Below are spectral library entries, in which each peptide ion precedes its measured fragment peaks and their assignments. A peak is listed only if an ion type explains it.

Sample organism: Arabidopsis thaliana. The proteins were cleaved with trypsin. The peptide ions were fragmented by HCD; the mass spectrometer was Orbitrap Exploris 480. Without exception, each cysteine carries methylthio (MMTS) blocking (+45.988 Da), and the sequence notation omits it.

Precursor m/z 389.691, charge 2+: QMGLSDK
129.103 42 "y1-H2O"
130.087 29 "y1-NH3"
143.118 18 "internal GL-CO"
147.113 42 "y1"
171.114 9 "internal GL"
201.124 2 "internal LS"
203.067 3 "internal SD"
232.113 9 "a2"
242.096 14 "b2-H2O"
243.080 12 "b2-NH3"
244.130 4 "y2-H2O"
245.113 2 "y2-NH3"
258.146 3 "internal GLS"
260.108 4 "b2"
262.141 30 "y2"
299.118 9 "b3-H2O"
300.103 2 "b3-NH3"
325.664 2 "y6(2+)"
331.163 5 "y3-H2O"
349.172 70 "y3"
373.173 3 "internal GLSD"
380.688 72 "prec-H2O(2+)"
412.203 9 "b4-H2O"
462.259 7 "y4"
499.235 6 "b5-H2O"
501.267 3 "y5-H2O"
519.279 100 "y5"
614.260 15 "b6-H2O"
632.270 4 "b6"
650.319 13 "y6"
Match confidence: 0.99

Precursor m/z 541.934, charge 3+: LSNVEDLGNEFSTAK
120.081 74 "imm(F)"
129.103 48 "y1-H2O"
130.087 26 "y1-NH3"
147.113 47 "y1"
171.114 11 "internal LG"
173.129 37 "a2"
183.114 27 "b2-H2O"
186.125 51 "internal NV-CO"
201.124 81 "b2"
202.083 23 "internal SN"
214.119 20 "internal NV"
218.151 32 "y2"
226.083 12 "internal NE-H2O"
227.067 13 "internal ED-H2O"
229.119 19 "internal VE"
244.094 11 "internal NE"
245.078 14 "internal ED"
301.152 24 "internal SNV"
315.166 46 "b3"
319.199 39 "y3"
386.241 40 "a4"
396.222 10 "b4-H2O"
406.231 80 "y4"
414.235 50 "b4"
430.195 19 "internal SNVE"
458.189 14 "internal NVED"
553.300 94 "y5"
640.293 14 "b6-H2O"
641.285 14 "b6-NH3"
658.308 76 "b6"
664.331 16 "y6-H2O"
682.339 57 "y6"
796.385 58 "y7"
836.379 61 "y8-NH3"
853.410 100 "y8"
1081.516 14 "y10"
Match confidence: 0.99

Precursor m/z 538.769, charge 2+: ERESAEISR
158.093 34 "y1-NH3"
175.119 100 "y1"
245.125 21 "y2-NH3"
262.152 18 "y2"
269.125 22 "b2-NH3"
286.153 12 "b2"
375.236 30 "y3"
465.736 8 "y8-NH3(2+)"
474.250 73 "y8(2+)"
504.279 9 "y4"
529.767 80 "prec-H2O(2+)"
575.315 15 "y5"
662.350 26 "y6"
702.307 54 "b6"
791.390 49 "y7"
815.395 11 "b7"
874.429 13 "a8"
884.412 11 "b8-H2O"
902.429 16 "b8"
Match confidence: 0.99

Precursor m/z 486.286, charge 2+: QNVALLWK
129.103 30 "y1-H2O"
130.087 37 "y1-NH3"
147.113 70 "y1"
159.092 83 "imm(W)"
185.129 11 "internal AL"
225.099 13 "b2-H2O"
226.083 35 "b2-NH3"
243.110 21 "b2"
272.177 10 "internal LW-CO"
284.198 11 "internal VAL"
298.214 16 "internal ALL"
300.173 14 "internal LW"
315.184 7 "y2-H2O"
316.167 16 "y2-NH3"
324.167 8 "b3-H2O"
325.152 39 "b3-NH3"
333.193 100 "y2"
342.178 7 "b3"
395.204 27 "b4-H2O"
396.189 35 "b4-NH3"
398.241 6 "internal NVAL"
446.278 44 "y3"
477.283 33 "prec-H2O(2+)"
484.295 6 "internal ALLW"
508.289 45 "b5-H2O"
559.363 44 "y4"
621.373 34 "b6-H2O"
630.399 71 "y5"
729.467 28 "y6"
843.515 14 "y7"
Match confidence: 0.99